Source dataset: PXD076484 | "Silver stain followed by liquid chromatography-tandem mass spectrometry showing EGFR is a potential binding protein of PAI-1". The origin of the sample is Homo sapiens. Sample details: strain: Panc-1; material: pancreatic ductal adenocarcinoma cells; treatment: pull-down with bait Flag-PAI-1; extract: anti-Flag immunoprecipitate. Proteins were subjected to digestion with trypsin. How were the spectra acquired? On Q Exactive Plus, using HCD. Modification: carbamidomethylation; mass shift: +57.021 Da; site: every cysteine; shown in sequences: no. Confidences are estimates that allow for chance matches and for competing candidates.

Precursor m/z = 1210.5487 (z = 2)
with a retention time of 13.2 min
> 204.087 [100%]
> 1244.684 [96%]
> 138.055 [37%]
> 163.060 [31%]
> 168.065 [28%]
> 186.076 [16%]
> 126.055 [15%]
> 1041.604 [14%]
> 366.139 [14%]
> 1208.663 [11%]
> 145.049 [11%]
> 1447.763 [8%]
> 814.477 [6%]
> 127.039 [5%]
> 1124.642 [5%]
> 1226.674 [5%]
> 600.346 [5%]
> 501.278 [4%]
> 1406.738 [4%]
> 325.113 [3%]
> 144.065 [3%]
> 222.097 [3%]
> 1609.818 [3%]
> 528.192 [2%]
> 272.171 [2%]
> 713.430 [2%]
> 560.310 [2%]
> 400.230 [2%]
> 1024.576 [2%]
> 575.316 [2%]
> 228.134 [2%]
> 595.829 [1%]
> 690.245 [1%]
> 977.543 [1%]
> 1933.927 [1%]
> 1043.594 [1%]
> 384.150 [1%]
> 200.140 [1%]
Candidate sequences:
1. N[Glycan:HexNAc2Hex6]ITIVTGAPR - 0.90
Elemental formula: C97H166N16O54 | Monoisotopic mass: 2419.0735 Da | Error: +3.8 ppm | Source protein: Integrin alpha-3 (ITGA3, P26006) | Species: Homo sapiens | Observed mass: 2419.083 Da
Peaks accounted for:
| m/z | ion |
|---|---|
| 138.06 | oxonium HexNAc fragment |
| 144.07 | oxonium HexNAc fragment |
| 168.07 | oxonium HexNAc-2H2O |
| 186.08 | oxonium HexNAc-H2O |
| 200.14 | a_2 |
| 204.09 | oxonium HexNAc |
| 228.13 | b_2 |
| 272.17 | y_2 |
| 366.14 | oxonium HexHexNAc |
| 400.23 | y_4 |
| 501.28 | y_5 |
| 528.19 | oxonium Hex2HexNAc |
| 600.35 | y_6 |
| 713.43 | y_7 |
| 814.48 | y_8 |
| 1041.60 | Y0 |
| 1244.68 | Y1 |
| 1447.76 | Y2 |
| 1609.82 | Y3 |
| 1933.93 | Y5 |